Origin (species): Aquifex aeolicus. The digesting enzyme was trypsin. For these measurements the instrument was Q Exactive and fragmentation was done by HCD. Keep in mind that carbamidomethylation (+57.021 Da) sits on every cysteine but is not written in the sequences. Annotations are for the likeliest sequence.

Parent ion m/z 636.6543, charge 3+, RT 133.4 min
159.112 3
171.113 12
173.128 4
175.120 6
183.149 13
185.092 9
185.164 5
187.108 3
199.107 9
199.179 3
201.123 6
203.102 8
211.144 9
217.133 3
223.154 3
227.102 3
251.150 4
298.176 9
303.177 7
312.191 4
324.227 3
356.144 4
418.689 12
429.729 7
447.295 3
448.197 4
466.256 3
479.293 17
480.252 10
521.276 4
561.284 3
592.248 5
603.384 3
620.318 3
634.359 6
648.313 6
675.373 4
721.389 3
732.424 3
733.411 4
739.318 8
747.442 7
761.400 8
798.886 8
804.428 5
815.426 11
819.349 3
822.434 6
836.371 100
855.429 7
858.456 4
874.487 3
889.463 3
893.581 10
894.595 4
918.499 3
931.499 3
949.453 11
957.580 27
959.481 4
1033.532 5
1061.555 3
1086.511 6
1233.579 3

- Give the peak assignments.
  175.120 y1 +R | 303.177 y2 +Q | 592.248 y4 +CE | 739.318 y5 +F | 836.371 y6 +P | 418.689 y6^2+ | 949.453 y7 +I | 1086.511 y8 +H | 1233.579 y9 +F | 798.886 y12^2+ +SLY | 855.429 y13^2+ +L | 199.107 b2 +TP | 312.191 b3 +L | 675.373 b6 +SLY | 822.434 b7 +F | 480.252 b8^2+ +H | 819.349 y6-NH3 | 804.428 b7-H2O | 171.113 a2 | 173.128 int. LS-CO | 183.149 int. PL-CO | 201.123 int. LS | 211.144 int. PL | 223.154 int. HI-CO | 251.150 int. HI | 298.176 int. PLS | 448.197 int. YFH | 561.284 int. LYFH | 721.389 int. PLSLYF

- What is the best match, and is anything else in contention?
    TPLSLYFHIPFCEQR - high
Probable co-eluting peptide: TTIPLLINIM(+15.99)K (2+), giving 203.102 b2 | 521.276 y4 | 634.359 y5 | 747.442 y6 | 957.580 y8